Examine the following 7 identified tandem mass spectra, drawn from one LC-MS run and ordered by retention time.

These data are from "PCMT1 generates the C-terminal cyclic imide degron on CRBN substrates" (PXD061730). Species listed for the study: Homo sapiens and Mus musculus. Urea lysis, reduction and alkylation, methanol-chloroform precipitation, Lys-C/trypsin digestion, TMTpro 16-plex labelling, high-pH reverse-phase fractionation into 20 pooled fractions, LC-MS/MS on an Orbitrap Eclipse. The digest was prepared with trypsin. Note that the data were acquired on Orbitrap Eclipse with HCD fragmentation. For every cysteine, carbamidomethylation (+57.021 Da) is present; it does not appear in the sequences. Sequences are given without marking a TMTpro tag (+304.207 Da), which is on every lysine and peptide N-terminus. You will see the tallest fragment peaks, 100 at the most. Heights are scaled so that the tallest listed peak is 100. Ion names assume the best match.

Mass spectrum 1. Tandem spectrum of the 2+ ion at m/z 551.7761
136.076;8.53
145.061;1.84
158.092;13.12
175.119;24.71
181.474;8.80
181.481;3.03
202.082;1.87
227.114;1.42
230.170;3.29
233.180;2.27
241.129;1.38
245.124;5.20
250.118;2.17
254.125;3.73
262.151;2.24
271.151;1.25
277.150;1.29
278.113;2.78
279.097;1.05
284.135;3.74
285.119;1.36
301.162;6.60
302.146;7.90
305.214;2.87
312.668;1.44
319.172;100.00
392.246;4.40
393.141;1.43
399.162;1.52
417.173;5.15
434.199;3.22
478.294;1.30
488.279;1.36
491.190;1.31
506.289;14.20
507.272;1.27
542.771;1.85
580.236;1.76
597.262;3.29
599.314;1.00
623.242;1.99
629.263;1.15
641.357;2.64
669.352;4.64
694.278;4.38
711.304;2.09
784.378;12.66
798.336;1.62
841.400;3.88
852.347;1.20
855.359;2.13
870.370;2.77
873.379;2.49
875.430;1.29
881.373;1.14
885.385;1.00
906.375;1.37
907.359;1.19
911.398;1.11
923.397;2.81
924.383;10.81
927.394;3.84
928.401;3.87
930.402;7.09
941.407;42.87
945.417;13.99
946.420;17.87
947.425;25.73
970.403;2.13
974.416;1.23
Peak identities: y1 = 175.119, y2 = 262.151, y3 = 319.172, y4 = 434.199, y5 = 597.262, y6 = 711.304, b1 = 392.246, b2 = 506.289, b3 = 669.352, b4 = 784.378, b5 = 841.400, y1-17 = 158.092, y2-17 = 245.124, y3-18 = 301.162, y3-17 = 302.146, y4-17 = 417.173, y5-17 = 580.236, y6-17 = 694.278, b2-18 = 488.279, b6-17 = 911.398, a2 = 478.294, a3 = 641.357, p-18^2 = 542.771, internal GS = 145.061, internal NY-28 = 250.118, internal NY = 278.113, internal YD = 279.097, internal NYD = 393.141, Y immonium = 136.076, tag ion = 305.214
Putative peptide: SNYDGSR
Confidence: very strong

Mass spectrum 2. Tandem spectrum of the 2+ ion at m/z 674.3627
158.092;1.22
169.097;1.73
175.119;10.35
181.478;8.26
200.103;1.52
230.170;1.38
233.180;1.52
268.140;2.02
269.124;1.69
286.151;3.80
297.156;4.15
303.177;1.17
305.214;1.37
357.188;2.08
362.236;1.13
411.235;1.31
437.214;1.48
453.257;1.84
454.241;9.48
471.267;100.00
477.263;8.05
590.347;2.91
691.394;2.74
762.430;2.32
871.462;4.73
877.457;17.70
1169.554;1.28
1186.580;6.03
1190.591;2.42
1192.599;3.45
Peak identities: y1 = 175.119, y2 = 303.177, y4 = 471.267, y8 = 871.462, b1 = 362.236, b2 = 477.263, b3 = 590.347, b4 = 691.394, b5 = 762.430, b6 = 877.457, y1-17 = 158.092, y2-17 = 286.151, y3-17 = 357.188, y4-18 = 453.257, y4-17 = 454.241, internal PA = 169.097, internal AQ = 200.103, internal PAQ = 297.156, tag ion = 305.214
Putative peptide: GDLTADPAQR
Confidence: very strong

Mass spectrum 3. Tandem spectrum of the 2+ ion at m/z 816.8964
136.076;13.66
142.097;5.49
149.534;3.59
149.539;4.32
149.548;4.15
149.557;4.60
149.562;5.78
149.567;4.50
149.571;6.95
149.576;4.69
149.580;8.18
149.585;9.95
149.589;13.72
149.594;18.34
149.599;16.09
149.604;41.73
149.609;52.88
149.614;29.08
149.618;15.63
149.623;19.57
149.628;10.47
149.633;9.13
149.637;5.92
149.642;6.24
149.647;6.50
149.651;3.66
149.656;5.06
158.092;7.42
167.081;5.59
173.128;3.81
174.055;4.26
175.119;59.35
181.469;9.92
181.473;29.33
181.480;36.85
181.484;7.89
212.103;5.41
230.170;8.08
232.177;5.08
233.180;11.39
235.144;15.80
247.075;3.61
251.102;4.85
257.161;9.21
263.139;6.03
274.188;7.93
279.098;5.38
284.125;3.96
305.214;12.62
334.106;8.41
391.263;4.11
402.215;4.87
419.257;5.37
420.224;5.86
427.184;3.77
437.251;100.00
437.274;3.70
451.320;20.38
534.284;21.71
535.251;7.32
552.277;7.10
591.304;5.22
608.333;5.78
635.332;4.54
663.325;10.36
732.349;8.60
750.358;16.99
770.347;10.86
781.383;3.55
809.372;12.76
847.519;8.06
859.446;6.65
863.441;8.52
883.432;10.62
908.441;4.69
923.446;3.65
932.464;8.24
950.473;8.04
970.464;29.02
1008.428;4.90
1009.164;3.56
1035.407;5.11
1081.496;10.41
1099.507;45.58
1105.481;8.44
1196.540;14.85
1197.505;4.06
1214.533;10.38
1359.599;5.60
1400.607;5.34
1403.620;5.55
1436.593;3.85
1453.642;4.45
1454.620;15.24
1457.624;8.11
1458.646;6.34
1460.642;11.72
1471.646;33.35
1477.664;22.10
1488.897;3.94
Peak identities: y1 = 175.119, y2 = 274.188, y3 = 437.251, y4 = 552.277, y6 = 770.347, y7 = 883.432, y8 = 970.464, y9 = 1099.507, y10 = 1214.533, b1 = 419.257, b2 = 534.284, b3 = 663.325, b4 = 750.358, b5 = 863.441, b6 = 950.473, b8 = 1196.540, b9 = 1359.599, y1-17 = 158.092, y2-17 = 257.161, y3-17 = 420.224, y4-17 = 535.251, y10-17 = 1197.505, b4-18 = 732.349, b6-18 = 932.464, a1 = 391.263, a3 = 635.332, internal SMD = 334.106, Y immonium = 136.076, tag ion = 305.214
Putative peptide: NDESLSMDYVR
Confidence: very strong

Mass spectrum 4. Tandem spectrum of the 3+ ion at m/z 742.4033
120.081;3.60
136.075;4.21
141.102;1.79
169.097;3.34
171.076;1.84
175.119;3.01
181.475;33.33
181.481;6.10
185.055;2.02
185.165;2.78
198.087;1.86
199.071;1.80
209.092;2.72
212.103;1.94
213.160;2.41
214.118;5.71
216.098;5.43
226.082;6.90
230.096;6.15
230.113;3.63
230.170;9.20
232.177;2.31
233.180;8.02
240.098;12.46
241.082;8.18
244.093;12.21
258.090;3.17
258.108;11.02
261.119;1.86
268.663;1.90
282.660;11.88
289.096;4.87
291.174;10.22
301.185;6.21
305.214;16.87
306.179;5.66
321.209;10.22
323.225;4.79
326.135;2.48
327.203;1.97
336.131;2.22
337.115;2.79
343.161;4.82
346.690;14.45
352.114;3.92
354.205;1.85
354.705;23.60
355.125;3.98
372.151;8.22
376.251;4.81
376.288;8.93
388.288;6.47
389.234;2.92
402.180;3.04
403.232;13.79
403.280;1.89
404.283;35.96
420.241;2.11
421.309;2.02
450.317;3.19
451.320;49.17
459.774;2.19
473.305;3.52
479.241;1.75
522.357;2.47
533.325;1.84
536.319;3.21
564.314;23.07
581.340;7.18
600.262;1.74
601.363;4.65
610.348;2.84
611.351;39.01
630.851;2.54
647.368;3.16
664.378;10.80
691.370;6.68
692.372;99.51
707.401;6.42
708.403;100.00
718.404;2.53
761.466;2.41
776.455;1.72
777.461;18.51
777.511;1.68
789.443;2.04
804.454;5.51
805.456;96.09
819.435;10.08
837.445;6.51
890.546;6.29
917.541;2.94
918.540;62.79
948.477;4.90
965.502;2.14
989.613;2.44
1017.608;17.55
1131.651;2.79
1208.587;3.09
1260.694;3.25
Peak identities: y1 = 451.320, y2 = 611.351, y2^2 = 306.179, y3 = 708.403, y3^2 = 354.705, y4 = 837.445, y5 = 965.502, y7 = 1208.587, b1 = 404.283, b2 = 564.314, b3 = 692.372, b4 = 805.456, b5 = 918.540, b6 = 1017.608, b7 = 1131.651, b8 = 1260.694, y3-17 = 691.370, y4-18 = 819.435, y5-17 = 948.477, a1 = 376.288, a2 = 536.319, a3 = 664.378, a4 = 777.461, a5 = 890.546, a6 = 989.613, internal LV-28 = 185.165, internal LV = 213.160, internal VN = 214.118, internal NE-28 = 216.098, internal NE-18 = 226.082, internal PC-28 = 230.096, internal EQ-28 = 230.113, internal EQ-18 = 240.098, internal NE = 244.093, internal PC = 258.090, internal EQ = 258.108, internal CQ = 289.096, internal LVN = 327.203, internal VNE = 343.161, internal NEQ = 372.151, internal CQL = 402.180, tag ion = 305.214
Putative peptide: VCQLLVNEQEPCK
Confidence: very strong

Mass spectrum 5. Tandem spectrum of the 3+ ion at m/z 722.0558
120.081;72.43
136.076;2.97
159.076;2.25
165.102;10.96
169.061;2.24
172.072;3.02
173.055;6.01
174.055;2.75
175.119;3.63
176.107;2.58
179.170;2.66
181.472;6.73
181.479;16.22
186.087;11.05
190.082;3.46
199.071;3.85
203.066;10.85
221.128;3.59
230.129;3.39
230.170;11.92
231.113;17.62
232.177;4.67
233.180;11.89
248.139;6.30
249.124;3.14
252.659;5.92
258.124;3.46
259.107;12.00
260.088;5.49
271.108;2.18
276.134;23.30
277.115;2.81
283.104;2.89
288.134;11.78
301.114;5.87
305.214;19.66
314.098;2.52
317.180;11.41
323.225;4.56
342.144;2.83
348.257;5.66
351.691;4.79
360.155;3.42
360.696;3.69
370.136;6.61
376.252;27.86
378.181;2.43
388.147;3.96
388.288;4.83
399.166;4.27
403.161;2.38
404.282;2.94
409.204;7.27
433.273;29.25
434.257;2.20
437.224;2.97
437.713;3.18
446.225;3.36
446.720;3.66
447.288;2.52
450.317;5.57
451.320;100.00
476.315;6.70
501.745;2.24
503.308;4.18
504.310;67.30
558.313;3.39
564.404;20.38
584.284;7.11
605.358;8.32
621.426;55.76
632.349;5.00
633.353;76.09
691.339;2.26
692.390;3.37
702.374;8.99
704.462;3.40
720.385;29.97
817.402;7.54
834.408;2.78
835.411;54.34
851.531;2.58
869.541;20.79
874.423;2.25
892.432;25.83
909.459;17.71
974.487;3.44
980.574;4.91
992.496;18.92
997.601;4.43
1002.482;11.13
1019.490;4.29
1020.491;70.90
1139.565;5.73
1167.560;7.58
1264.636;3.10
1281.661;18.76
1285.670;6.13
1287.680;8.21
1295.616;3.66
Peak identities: y1 = 451.320, y2 = 564.404, y3 = 621.426, y5 = 869.541, y6 = 997.601, b1 = 376.252, b2 = 433.273, b3 = 504.310, b4 = 633.353, b5 = 720.385, b6 = 835.411, b7 = 892.432, b8 = 1020.491, b9 = 1167.560, b10 = 1295.616, y4-18 = 704.462, y5-18 = 851.531, y6-17 = 980.574, b5-18 = 702.374, b6-18 = 817.402, b7-18 = 874.423, b8-18 = 1002.482, a1 = 348.257, a3 = 476.315, a4 = 605.358, a5 = 692.390, a8 = 992.496, a9 = 1139.565, internal TG = 159.076, internal DG = 173.055, internal GQ = 186.087, internal SD = 203.066, internal FT-28 = 221.128, internal FT-18 = 231.113, internal QF-28 = 248.139, internal FT = 249.124, internal SDG = 260.088, internal QF = 276.134, internal DGQ = 301.114, internal SDGQ = 388.147, F immonium = 120.081, tag ion = 305.214
Putative peptide: AGAESDGQFQFTGIK
Confidence: very strong

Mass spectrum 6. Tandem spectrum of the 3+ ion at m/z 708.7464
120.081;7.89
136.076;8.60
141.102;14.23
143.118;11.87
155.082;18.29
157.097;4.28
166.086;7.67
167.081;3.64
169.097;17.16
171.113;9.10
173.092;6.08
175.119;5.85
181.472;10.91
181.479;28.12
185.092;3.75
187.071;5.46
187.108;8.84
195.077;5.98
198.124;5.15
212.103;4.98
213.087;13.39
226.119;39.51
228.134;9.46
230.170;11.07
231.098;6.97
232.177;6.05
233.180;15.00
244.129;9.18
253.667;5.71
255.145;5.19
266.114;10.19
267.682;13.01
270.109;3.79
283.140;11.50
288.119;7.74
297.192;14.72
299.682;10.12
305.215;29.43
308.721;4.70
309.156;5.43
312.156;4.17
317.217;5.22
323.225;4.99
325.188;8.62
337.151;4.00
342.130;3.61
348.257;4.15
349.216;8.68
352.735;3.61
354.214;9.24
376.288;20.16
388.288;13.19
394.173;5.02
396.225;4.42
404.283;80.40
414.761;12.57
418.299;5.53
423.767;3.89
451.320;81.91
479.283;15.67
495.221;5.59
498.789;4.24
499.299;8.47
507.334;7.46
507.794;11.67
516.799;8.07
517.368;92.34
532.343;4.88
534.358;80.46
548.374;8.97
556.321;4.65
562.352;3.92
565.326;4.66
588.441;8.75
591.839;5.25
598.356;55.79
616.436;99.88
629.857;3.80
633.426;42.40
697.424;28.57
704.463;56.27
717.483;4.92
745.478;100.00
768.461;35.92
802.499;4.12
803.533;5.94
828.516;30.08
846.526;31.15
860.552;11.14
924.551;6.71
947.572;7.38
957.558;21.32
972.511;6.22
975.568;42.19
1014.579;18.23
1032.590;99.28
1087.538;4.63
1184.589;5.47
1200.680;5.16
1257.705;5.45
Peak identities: y1 = 451.320, y2 = 598.356, y2^2 = 299.682, y3 = 697.424, y3^2 = 349.216, y4 = 768.461, y6 = 924.551, b1 = 404.283, b2 = 517.368, b3 = 616.436, b4 = 745.478, b5 = 846.526, b6 = 975.568, b7 = 1032.590, b9 = 1200.680, b10 = 1257.705, y2-64 = 534.358, y2-64^2 = 267.682, y3-64 = 633.426, y3-64^2 = 317.217, y4-64 = 704.463, y5-64 = 803.533, y6-64 = 860.552, b5-18 = 828.516, b6-18 = 957.558, b7-18 = 1014.579, a1 = 376.288, a3 = 588.441, a4 = 717.483, a6 = 947.572, internal PA-28 = 141.102, internal VA-28 = 143.118, internal GP = 155.082, internal GV = 157.097, internal PA = 169.097, internal VA = 171.113, internal EG = 187.071, internal ET-18 = 213.087, internal GPA = 226.119, internal AGV = 228.134, internal ET = 231.098, internal TEG-18 = 270.109, internal GPAG = 283.140, internal TEG = 288.119, internal PAGV = 325.188, internal PAGVA = 396.225, tag ion = 305.215
Putative peptide: VLVETEGPAGVAVM[Oxidation]K
Confidence: very strong

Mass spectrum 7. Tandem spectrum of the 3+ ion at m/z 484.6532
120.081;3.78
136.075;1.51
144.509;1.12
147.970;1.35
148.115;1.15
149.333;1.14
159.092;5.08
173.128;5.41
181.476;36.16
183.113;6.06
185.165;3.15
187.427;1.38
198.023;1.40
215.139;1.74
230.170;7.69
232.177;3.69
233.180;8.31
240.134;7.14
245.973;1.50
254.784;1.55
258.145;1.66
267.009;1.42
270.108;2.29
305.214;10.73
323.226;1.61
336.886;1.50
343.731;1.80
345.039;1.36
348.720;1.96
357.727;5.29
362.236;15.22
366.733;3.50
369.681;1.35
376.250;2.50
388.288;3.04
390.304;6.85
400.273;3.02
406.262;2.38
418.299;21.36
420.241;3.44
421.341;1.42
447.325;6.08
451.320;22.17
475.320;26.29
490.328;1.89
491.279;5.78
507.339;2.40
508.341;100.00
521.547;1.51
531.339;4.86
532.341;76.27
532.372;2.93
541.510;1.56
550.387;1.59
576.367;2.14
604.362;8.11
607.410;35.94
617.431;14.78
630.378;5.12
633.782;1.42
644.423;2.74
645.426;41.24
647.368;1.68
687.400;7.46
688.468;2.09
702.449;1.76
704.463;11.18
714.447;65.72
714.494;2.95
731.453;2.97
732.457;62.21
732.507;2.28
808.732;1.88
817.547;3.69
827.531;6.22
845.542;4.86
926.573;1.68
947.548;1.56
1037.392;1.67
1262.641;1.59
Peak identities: y1 = 451.320, y2 = 508.341, y3 = 607.410, b1 = 362.236, b2 = 475.320, b3 = 532.341, b4 = 645.426, b5 = 732.457, b6 = 845.542, y2-18 = 490.328, b5-18 = 714.447, b6-18 = 827.531, a2 = 447.325, a4 = 617.431, a5 = 704.463, a6 = 817.547, internal GLS-18 = 240.134, internal GLS = 258.145, tag ion = 305.214
Putative peptide: GLGLSIVGK
Confidence: very strong